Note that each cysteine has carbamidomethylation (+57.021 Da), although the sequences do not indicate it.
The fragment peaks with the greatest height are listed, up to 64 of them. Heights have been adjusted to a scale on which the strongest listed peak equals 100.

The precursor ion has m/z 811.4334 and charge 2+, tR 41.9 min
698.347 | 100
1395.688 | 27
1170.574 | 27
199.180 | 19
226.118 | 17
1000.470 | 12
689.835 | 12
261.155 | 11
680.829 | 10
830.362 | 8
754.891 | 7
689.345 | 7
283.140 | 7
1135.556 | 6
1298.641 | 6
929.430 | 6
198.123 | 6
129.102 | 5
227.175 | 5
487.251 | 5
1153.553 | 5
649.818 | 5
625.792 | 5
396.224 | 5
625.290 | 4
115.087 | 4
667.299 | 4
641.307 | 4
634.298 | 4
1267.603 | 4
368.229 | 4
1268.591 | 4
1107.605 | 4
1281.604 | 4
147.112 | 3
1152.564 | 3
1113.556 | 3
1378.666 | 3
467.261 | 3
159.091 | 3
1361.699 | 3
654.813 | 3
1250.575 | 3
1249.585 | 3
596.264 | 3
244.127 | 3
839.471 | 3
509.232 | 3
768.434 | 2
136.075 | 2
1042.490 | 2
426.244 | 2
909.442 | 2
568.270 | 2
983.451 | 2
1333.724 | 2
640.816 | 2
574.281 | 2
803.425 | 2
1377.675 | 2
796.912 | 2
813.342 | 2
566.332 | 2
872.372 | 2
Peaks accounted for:
mz,ion
147.112,y1
261.155,y2
509.232,y4
596.264,y5
667.299,y6
830.362,y7
929.430,y8
1000.470,y9
1113.556,y10
1170.574,y11
1298.641,y12
649.818,y12^2+
1395.688,y13
698.347,y13^2+
754.891,y14^2+
227.175,b2
1361.699,b13
129.102,y1-18
244.127,y2-17
813.342,y7-17
983.451,y9-17
1152.564,y11-18
1153.553,y11-17
1281.604,y12-17
640.816,y12-18^2+
641.307,y12-17^2+
1377.675,y13-18
1378.666,y13-17
689.345,y13-18^2+
689.835,y13-17^2+
199.180,a2
198.123,int. PQ-28
226.118,int. PQ
283.140,int. PQG
396.224,int. LPQG
467.261,int. PQGLA
566.332,int. PQGLAV
136.075,Imm-Y
Proposed sequence: LLPQGLAVYASPENK with a sodium ion in place of a proton (+21.982 Da) (unlocalised)
Reliability: very likely, 90%
Protein match: Large ribosomal subunit protein bL9m (MRPL9, Q9BYD2)
Location: 123-137
Taxon: Homo sapiens

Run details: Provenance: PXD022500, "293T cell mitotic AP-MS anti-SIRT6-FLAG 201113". This one is from Homo sapiens. The sample: strain: HEK293T; material: cells; treatment: paclitaxel (mitotic arrest); time: mitosis; medium: DMEM with 10% fetal bovine serum; extract: anti-FLAG immunoprecipitation, in-gel digest. The digestion used trypsin. Tandem mass spectra were obtained on Q Exactive HF by means of HCD fragmentation.